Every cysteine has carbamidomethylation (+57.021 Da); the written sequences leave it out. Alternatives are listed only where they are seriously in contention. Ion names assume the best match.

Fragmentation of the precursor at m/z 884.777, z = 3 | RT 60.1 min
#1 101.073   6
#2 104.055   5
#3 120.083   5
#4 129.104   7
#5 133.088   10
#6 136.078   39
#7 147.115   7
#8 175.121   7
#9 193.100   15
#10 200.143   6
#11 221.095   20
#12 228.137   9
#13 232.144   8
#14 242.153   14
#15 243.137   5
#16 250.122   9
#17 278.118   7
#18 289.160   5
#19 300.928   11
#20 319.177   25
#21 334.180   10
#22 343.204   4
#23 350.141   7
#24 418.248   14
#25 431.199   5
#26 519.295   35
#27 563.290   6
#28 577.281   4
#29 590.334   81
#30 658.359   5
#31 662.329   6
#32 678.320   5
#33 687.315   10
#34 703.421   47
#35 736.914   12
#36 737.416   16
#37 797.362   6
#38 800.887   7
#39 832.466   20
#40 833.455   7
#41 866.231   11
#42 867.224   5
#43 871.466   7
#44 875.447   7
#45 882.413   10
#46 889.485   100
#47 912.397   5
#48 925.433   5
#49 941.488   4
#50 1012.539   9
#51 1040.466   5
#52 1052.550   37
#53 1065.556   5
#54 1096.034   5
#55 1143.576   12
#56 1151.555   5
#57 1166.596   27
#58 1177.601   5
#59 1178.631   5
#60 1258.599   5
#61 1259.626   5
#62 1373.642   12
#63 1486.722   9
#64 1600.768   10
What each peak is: 175.121 [y1] | 232.144 [y2] | 319.177 [y3] | 418.248 [y4] | 519.295 [y5] | 590.334 [y6] | 703.421 [y7] | 832.466 [y8] | 889.485 [y9] | 1052.550 [y10] | 1166.596 [y11] | 1096.034 [y20(2+)] | 221.095 [b2] | 334.180 [b3] | 563.290 [b5] | 941.488 [b8] | 1012.539 [b9] | 1143.576 [b10] | 1258.599 [b11] | 1373.642 [b12] | 687.315 [b12(2+)] | 1486.722 [b13] | 1600.768 [b14] | 800.887 [b14(2+)] | 882.413 [b15(2+)] | 343.204 [y7-H2O(2+)] | 871.466 [y9-H2O] | 1151.555 [y21-NH3(2+)] | 658.359 [b6-H2O] | 678.320 [b12-H2O(2+)] | 193.100 [a2] | 200.143 [internal LN-CO] | 228.137 [internal LN] | 242.153 [internal IQ] | 243.137 [internal EI] | 250.122 [internal NY-CO] | 278.118 [internal NY] | 350.141 [internal YGE] | 101.073 [immonium Q] | 104.055 [immonium M] | 136.078 [immonium Y]
Candidates:
  GYIQTLQHAMN(deam)DLNYGEIATVSGR, confident, 98%
Elemental formula: C114H178N32O39S
Monoisotopic mass: 2651.2650 Da
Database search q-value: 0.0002
Source protein: 2,3-bisphosphoglycerate-independent phosphoglycerate mutase (gpmI, A0A2R7ZYQ7)
Protein positions: 162-185
Precursor neutral mass: 2651.309 Da

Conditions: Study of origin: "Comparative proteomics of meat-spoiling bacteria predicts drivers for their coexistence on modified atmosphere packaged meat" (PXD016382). Recorded for this sample: material: bacterial cells; medium: meat simulation medium; time: exponential growth phase. Protease: trypsin. MS/MS on Q Exactive HF-X, fragmentation by HCD.